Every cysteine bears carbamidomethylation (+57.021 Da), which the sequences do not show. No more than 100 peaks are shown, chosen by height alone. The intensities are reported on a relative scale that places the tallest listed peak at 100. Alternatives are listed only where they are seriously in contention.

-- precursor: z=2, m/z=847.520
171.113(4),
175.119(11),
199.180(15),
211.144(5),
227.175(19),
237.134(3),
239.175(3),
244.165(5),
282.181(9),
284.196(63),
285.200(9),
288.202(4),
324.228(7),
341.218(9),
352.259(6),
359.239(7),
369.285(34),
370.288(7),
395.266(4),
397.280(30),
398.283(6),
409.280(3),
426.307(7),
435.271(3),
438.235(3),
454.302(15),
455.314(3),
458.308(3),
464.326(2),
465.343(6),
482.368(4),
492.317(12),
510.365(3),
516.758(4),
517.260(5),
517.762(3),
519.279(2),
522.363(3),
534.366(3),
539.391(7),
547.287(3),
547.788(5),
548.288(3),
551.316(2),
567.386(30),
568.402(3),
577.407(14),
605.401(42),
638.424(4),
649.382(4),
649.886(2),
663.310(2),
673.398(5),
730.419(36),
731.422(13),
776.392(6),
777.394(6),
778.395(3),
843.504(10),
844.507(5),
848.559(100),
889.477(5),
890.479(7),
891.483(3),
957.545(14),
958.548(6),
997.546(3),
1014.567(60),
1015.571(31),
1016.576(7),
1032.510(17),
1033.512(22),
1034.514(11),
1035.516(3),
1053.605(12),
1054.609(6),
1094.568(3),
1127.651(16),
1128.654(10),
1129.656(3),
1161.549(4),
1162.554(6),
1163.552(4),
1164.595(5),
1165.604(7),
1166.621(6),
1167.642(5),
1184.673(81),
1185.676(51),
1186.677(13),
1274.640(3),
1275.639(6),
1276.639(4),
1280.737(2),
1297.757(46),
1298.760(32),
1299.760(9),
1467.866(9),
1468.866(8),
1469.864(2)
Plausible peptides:
1. ILGIIGLGNIGSQVAIR 99%
Theoretical neutral mass: 1693.0250 Da | Explained intensity: 63% | Cleavages seen: 14 of 16 | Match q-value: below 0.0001 | Observed mass: 1693.025 Da | Stretches of unproven order: S12-Q13
Marked peaks: 1184.673 (y12), 284.196 (b3), 1014.567 (y10), 1185.676 (y12 13C), 1297.757 (y13), 730.419 (y7), 369.285 (a4), 1298.760 (y13 13C), 1015.571 (y10 13C), 397.280 (b4), 567.386 (b6), 227.175 (b2), 1127.651 (y11), 199.180 (a2), 957.545 (y9), 1186.677 (y12 13C2), 731.422 (y7 13C), 175.119 (y1), 843.504 (y8), 1128.654 (y11 13C), 1467.866 (y15), 285.200 (b3 13C), 1299.760 (y13 13C2), 341.218 (int. GIIG), 1468.866 (y15 13C), 359.239 (y3), 539.391 (a6), 370.288 (a4 13C), 1016.576 (y10 13C2), 958.548 (y9 13C), 398.283 (b4 13C), 673.398 (y6), 1167.642 (y12-NH3), 844.507 (y8 13C), 288.202 (y2), 482.368 (a5), 649.382 (y13++), 171.113 (int. LG), 510.365 (b5), 458.308 (y4), 1129.656 (y11 13C2), 997.546 (y10-NH3), 649.886 (y13++ 13C), 1280.737 (y13-NH3), 1469.864 (y15 13C2)
Apparently also in the isolation window: VHPEAEIIFGAVLEPQEQDFIR/3 at m/z 846.44, with 237.134 (b2), 435.271 (y3), 663.310 (b6), 776.392 (b7), 889.477 (b8), 1032.510 (y8), 1161.549 (y9), 1164.595 (b11), 1274.640 (y10)

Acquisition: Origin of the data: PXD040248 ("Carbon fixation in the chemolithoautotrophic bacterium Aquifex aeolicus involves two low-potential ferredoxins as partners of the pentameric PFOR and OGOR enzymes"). Sample source (organism): Aquifex aeolicus. Recorded for this sample: strain: VF5; material: cells; medium: SME mineral medium with thiosulfate under H2/CO2; time: late exponential phase; extract: total protein extract (5% SDS), S-Trap digestion. Protein digestion was performed with trypsin. Acquired on Q Exactive with HCD.